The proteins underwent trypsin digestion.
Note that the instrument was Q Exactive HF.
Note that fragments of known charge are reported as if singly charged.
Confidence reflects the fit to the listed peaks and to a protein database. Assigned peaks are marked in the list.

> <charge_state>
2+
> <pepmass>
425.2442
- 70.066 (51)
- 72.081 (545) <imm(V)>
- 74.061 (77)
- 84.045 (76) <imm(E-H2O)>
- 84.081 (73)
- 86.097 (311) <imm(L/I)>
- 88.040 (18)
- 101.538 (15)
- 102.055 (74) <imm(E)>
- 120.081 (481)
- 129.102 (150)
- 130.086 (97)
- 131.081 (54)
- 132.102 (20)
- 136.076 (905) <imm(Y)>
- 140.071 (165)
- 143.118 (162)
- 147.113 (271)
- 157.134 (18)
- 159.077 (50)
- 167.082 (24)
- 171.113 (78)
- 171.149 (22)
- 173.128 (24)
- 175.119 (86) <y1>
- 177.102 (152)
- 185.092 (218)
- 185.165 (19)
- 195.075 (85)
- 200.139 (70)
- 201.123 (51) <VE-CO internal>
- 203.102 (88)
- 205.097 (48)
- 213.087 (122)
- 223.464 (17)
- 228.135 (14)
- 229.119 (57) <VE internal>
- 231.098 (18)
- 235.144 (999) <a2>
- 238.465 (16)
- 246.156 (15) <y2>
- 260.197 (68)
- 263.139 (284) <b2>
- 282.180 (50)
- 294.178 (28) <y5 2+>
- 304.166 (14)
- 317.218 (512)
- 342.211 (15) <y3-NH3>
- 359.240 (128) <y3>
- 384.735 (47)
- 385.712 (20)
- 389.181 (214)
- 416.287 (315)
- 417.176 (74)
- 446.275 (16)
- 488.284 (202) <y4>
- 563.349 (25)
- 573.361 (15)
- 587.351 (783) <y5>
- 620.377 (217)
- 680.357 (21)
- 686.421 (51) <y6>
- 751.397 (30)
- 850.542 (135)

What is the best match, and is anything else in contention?
  YVVELAR (firm)

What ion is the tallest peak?
The ion at m/z 235.144 is a2, corresponding to the first 2 residues (YV), charge 1+, minus CO.

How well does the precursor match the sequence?
Expected m/z 425.2451; deviation -2.1 ppm.

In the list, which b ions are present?
b2.

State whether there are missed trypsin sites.
No, none.